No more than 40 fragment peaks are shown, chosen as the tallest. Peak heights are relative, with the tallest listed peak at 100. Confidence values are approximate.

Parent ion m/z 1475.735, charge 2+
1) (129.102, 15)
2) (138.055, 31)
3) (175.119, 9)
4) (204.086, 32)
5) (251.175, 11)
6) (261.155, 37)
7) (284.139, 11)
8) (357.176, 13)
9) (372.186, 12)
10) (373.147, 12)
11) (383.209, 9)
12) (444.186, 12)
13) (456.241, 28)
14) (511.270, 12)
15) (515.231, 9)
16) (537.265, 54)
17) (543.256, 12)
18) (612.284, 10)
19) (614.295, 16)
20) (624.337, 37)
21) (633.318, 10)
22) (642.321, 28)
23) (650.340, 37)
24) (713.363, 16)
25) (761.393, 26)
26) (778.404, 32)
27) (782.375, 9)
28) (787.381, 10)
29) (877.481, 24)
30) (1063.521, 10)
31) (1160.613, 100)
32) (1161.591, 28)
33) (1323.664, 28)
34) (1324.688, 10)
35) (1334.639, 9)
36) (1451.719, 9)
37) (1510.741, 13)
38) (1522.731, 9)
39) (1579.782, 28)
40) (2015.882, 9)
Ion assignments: 129.102 is y1-H2O | 261.155 is y2 | 284.139 is internal-PW | 372.186 is y3-H2O | 373.147 is internal-DAW | 383.209 is internal-PWV | 444.186 is internal-DAWA | 456.241 is b5 | 537.265 is y4 | 633.318 is y5-NH3 | 642.321 is b6 | 650.340 is y5 | 713.363 is b7 | 761.393 is y6-NH3 | 778.404 is y6 | 782.375 is b8-H2O | 877.481 is y7 | 1160.613 is y9 | 1323.664 is y10 | 1451.719 is y11 | 1522.731 is y12 | 1579.782 is y13
Proposed peptide: AVVDAWASVTEELGAQYPWVQIFENK
Confidence in the match: 0.90
Modified residues: none
Elemental formula: C137H200N32O41
Bonds covered: 13 of 25
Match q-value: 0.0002
From protein: Galactose-1-phosphate uridylyltransferase (GALT, P07902)
Species: Homo sapiens
Measured neutral mass: 2949.455 Da
Order not fixed by the main ion series: A1-A5, S8-L13, P18-W19, F23-E24, N25-K26

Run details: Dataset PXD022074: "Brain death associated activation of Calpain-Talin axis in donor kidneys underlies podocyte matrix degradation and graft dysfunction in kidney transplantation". The analysed material came from Homo sapiens. Sample details: run type: fraction series; material: kidney cortex biopsy, pooled; fraction: gel slice 15. Digestion of the proteins employed trypsin. The spectra were recorded on Q Exactive HF.